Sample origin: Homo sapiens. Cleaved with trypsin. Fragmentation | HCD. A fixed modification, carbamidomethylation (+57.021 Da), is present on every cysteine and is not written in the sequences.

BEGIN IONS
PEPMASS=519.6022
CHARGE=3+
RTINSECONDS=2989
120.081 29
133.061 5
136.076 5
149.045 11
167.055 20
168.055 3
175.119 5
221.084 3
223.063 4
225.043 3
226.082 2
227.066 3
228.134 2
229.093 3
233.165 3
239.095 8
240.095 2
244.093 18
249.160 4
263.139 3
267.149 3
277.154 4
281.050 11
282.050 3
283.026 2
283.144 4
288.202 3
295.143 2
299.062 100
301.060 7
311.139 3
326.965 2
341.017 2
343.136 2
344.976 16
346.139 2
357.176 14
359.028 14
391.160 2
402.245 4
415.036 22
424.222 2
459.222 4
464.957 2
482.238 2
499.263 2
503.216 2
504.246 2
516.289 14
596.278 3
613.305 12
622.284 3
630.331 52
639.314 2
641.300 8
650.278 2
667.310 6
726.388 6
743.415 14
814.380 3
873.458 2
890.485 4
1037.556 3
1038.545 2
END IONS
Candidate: DQLYFFINNNIR
Confidence: confident
PTMs: none
Chemical formula: C72H105N19O20
Monoisotopic mass: 1555.7783 Da
Matched intensity: 47%
Cleavages seen: 10 of 11
From protein: Tetraspanin-5 (TSPAN5, P62079)
Position in protein: 121-132
Measured neutral mass: 1555.785 Da
Order not shown by the fragments: D1-Q2
Annotated peaks: 120.081 is immonium F, 136.076 is immonium Y, 175.119 is y1, 226.082 is b2-18, 227.066 is b2-17, 228.134 is int(IN), 229.093 is int(NN), 244.093 is b2, 249.160 is int(LY-28), 267.149 is int(FF-28), 277.154 is int(LY), 283.144 is int(YF-28), 288.202 is y2, 295.143 is int(FF), 311.139 is int(YF), 343.136 is int(NNN), 357.176 is b3, 402.245 is y3, 424.222 is int(LYF), 499.263 is y4-17, 503.216 is b4-17, 516.289 is y4, 613.305 is y5-17, 630.331 is y5, 639.314 is a5, 650.278 is b5-17, 667.310 is b5, 726.388 is y6-17, 743.415 is y6, 814.380 is b6, 873.458 is y7-17, 890.485 is y7, 1037.556 is y8